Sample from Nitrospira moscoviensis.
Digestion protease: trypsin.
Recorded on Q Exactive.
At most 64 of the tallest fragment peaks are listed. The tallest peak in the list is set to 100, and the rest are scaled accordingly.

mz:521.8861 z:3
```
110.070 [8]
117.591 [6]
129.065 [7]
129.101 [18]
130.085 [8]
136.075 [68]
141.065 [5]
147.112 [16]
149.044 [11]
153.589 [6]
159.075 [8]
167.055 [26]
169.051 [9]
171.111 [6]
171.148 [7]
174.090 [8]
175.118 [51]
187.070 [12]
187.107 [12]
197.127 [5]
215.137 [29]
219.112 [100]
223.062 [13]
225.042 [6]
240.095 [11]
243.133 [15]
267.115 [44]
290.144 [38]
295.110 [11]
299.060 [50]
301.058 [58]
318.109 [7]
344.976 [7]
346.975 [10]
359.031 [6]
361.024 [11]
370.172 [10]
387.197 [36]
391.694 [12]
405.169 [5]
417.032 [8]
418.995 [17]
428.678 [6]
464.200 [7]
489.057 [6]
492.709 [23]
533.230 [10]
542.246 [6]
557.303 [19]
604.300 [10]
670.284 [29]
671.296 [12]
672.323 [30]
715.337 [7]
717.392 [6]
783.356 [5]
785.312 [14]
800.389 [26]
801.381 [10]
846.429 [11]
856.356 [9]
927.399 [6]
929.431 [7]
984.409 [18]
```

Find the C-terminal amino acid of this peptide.
That is arginine (R).

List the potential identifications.
#1 YMADVGAADHQDDR [very high, 99%]

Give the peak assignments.
136.075 is imm(Y) | 175.118 is y1 | 267.115 is y4²⁺ | 290.144 is y2 | 670.284 is y5 | 492.709 is y9²⁺ | 984.409 is y9 | 785.312 is y6 | 295.110 is b2 | 533.230 is y4 | 856.356 is y7 | 110.070 is imm(H) | 318.109 is MAD internal | 464.200 is y8²⁺ | 927.399 is y8 | 542.246 is y10²⁺ | 428.678 is y7²⁺ | 405.169 is y3

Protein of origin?
Uncharacterized protein (NITMOv2_4758, A0A0K2GKH1), residues 143 to 156.